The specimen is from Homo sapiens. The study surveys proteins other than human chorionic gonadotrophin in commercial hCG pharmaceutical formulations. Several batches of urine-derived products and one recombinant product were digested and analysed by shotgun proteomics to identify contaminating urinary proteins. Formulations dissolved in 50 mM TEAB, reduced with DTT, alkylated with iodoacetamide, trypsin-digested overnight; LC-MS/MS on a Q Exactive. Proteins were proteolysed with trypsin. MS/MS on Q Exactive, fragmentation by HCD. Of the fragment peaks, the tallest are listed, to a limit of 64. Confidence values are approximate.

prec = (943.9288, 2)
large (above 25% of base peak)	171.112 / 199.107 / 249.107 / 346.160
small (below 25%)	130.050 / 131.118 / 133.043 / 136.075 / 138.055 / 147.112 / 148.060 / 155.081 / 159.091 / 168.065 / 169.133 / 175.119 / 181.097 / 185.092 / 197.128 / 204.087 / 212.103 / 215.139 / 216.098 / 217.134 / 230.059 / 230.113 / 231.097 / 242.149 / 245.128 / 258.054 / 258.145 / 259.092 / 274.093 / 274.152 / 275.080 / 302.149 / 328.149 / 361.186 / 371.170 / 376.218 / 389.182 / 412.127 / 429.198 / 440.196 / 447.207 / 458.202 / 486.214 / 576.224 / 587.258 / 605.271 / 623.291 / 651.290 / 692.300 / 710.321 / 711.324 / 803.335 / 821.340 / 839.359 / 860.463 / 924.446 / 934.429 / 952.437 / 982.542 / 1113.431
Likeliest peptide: C(+57.02)NPGFSSFSEIITTPTE
Confidence in the match: strong, 90%
Mods: carbamidomethylation on C1; Chemical formula: C82H123N19O30S; Monoisotopic mass: 1885.8404 Da; Precursor mass error: +1.4 ppm; Intensity explained: 41%; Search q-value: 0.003; Protein: Adhesion G protein-coupled receptor E5 (ADGRE5, P48960); Protein's organism: Homo sapiens; Cleavage: one end was not made by the enzyme
Fragment assignments: 130.050 (y1-H2O), 133.043 (a1), 148.060 (y1), 231.097 (y2-H2O), 249.107 (y2), 258.054 (b2-NH3), 275.080 (b2), 302.149 (internal PGF), 328.149 (y3-H2O), 346.160 (y3), 389.182 (internal PGFS), 412.127 (b4-NH3), 429.198 (y4-H2O), 447.207 (y4), 576.224 (b5), 1113.431 (b10)